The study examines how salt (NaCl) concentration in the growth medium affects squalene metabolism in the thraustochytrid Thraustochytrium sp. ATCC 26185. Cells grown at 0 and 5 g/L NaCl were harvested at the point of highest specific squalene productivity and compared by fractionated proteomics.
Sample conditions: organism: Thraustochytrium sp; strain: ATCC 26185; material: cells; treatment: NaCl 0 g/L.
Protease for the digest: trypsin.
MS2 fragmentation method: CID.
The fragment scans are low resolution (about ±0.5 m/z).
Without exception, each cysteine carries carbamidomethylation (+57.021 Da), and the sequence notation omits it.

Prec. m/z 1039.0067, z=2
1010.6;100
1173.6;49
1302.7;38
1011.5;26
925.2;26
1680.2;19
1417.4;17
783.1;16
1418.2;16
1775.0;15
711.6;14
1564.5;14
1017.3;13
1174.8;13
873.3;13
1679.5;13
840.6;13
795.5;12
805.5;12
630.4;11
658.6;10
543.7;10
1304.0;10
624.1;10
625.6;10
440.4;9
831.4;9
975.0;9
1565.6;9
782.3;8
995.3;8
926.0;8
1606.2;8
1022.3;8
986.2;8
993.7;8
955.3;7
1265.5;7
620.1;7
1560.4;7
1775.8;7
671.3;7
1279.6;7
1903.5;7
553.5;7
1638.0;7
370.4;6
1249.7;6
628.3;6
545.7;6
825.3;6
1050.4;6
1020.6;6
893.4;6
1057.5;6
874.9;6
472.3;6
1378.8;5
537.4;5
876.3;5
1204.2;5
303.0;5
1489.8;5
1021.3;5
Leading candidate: VNAIDFDEYPTTSAIHQR
How sure: 0.99
Chemical formula: C91H137N25O31
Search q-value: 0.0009
Precursor neutral mass: 2075.999 Da
Annotated peaks:
1010.6;100 = y9
1173.6;49 = y10
1302.7;38 = y11
1011.5;26 = y9 13C
925.2;26 = unassigned
1680.2;19 = unassigned
1417.4;17 = unassigned
783.1;16 = y13^2
1418.2;16 = unassigned
1775.0;15 = b16 or y15-18
711.6;14 = y6
1564.5;14 = y13
1017.3;13 = unassigned
1174.8;13 = unassigned
873.3;13 = unassigned
1679.5;13 = y14
840.6;13 = y14^2
795.5;12 = y7-17
805.5;12 = unassigned
630.4;11 = unassigned
658.6;10 = unassigned
543.7;10 = unassigned
1304.0;10 = unassigned
624.1;10 = y5
625.6;10 = unassigned
440.4;9 = y3
831.4;9 = y14-18^2
975.0;9 = unassigned
1565.6;9 = y13 13C
782.3;8 = unassigned
995.3;8 = unassigned
926.0;8 = unassigned
1606.2;8 = unassigned
1022.3;8 = unassigned
986.2;8 = unassigned
993.7;8 = y9-17
955.3;7 = unassigned
1265.5;7 = b11
620.1;7 = unassigned
1560.4;7 = unassigned
1775.8;7 = unassigned
671.3;7 = unassigned
1279.6;7 = unassigned
1903.5;7 = unassigned
553.5;7 = y4
1638.0;7 = b15
370.4;6 = a4
1249.7;6 = unassigned
628.3;6 = unassigned
545.7;6 = unassigned
825.3;6 = unassigned
1050.4;6 = b9-17
1020.6;6 = unassigned
893.4;6 = unassigned
1057.5;6 = unassigned
874.9;6 = unassigned
472.3;6 = unassigned
1378.8;5 = unassigned
537.4;5 = unassigned
876.3;5 = a8
1204.2;5 = unassigned
303.0;5 = y2
1489.8;5 = unassigned
1021.3;5 = unassigned